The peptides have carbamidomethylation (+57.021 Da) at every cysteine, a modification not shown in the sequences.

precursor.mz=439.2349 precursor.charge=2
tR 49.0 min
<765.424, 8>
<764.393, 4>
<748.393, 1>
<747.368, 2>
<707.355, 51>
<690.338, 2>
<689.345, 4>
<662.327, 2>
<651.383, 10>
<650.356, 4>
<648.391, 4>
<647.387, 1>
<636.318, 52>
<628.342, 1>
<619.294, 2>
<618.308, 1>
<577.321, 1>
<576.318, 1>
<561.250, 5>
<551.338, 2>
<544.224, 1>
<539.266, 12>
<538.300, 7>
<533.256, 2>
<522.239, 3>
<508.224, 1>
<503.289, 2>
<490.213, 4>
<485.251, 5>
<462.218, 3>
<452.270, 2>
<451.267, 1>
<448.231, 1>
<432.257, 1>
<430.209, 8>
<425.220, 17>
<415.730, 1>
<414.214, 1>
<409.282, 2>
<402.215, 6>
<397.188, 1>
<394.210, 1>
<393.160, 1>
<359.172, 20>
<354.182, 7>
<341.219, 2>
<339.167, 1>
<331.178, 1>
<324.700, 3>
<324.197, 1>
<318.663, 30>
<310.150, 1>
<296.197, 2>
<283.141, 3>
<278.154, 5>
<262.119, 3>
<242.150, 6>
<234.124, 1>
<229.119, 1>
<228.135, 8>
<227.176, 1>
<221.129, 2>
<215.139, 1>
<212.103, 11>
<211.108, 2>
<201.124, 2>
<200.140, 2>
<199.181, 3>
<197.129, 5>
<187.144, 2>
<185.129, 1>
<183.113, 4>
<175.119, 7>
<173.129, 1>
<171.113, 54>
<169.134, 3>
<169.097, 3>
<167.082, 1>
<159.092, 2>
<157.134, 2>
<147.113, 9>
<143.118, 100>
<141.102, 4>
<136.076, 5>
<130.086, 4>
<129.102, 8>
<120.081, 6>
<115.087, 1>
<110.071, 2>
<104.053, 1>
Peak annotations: 104.053 = imm M, 120.081 = imm F, 129.102 = y1-H2O, 130.086 = y1-NH3, 141.102 = int AP-CO, 143.118 = a2, 147.113 = y1, 157.134 = int IA-CO, 169.097 = int AP, 171.113 = b2, 185.129 = int IA, 212.103 = int PN, 234.124 = int NF-CO, 242.150 = b3, 262.119 = int NF, 278.154 = y2, 283.141 = int APN, 310.150 = y5-NH3^2, 318.663 = y5^2, 354.182 = y6^2, 359.172 = int PNF, 393.160 = int NFM, 402.215 = y7-NH3^2, 425.220 = y3, 430.209 = int APNF, 490.213 = int PNFM, 522.239 = y4-NH3, 539.266 = y4, 619.294 = y5-NH3, 636.318 = y5, 707.355 = y6
Candidates, best first:
1) GIAPNFMK (prob. 95%)
Elemental formula: C40H64N10O10S | Calculated monoisotopic mass: 876.4528 Da | Precursor error: +2.8 ppm | Matched intensity: 74% | Cleavages seen: 6 of 7 | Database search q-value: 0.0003 | Observed mass: 876.455 Da | Order taken from the database: G1-I2

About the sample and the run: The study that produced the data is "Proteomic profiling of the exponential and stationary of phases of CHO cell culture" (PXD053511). Sample origin: Cricetulus griseus. The sample was digested using trypsin. Instrument = Orbitrap Eclipse; fragmentation = HCD.